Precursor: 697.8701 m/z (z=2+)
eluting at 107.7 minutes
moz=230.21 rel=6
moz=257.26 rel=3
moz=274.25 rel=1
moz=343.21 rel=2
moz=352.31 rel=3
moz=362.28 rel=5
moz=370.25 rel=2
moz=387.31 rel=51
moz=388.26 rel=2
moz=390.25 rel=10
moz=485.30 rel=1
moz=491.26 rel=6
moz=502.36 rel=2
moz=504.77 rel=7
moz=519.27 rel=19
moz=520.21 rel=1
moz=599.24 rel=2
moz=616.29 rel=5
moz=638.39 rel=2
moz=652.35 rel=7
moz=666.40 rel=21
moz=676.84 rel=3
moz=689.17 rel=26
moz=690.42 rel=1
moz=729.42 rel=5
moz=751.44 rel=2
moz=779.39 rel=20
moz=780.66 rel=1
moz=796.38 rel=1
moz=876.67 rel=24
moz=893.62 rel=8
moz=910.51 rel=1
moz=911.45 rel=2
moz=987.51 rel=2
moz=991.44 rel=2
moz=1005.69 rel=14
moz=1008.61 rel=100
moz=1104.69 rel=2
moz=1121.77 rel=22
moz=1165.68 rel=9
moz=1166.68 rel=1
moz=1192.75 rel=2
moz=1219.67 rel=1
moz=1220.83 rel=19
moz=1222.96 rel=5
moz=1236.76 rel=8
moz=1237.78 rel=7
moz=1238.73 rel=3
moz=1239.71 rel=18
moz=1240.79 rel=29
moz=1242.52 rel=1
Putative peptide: (tmt)-C(cam)EFINDLVR
Assignment confidence: 99%
Runners-up: none in contention
PTMs: a TMT 6/10/11-plex tag on the N-terminus and carbamidomethylation on C1 | Formula: C58[13C]4H100N15[15N]O18S | Precursor mass error: +2.1 ppm | Intensity explained: 74% | Bonds covered: 8 of 8 | Protein's organism: Paratrimastix pyriformis | Observed mass: 1393.726 Da
Matched peaks: 274.25 [y2], 387.31 [y3], 502.36 [y4], 616.29 [y5], 729.42 [y6], 876.67 [y7], 1005.69 [y8], 390.25 [b1], 519.27 [b2], 666.40 [b3], 779.39 [b4], 893.62 [b5], 1008.61 [b6], 1121.77 [b7], 1220.83 [b8], 257.26 [y2-NH3], 370.25 [y3-NH3], 991.44 [b6-NH3], 362.28 [a1], 491.26 [a2], 689.17 [parent-H2O++], 388.26 [y3 iso1], 520.21 [b2 iso1]

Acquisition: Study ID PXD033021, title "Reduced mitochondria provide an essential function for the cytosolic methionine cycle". The sample comes from Paratrimastix pyriformis. Conditions of this sample: material: cells; tmt channels: differential centrifugation subcellular fractions (LOPIT). Cleaved with trypsin. The instrument was Orbitrap Fusion, and the fragmentation method was CID. Expect fragment mass errors of up to 0.5 m/z.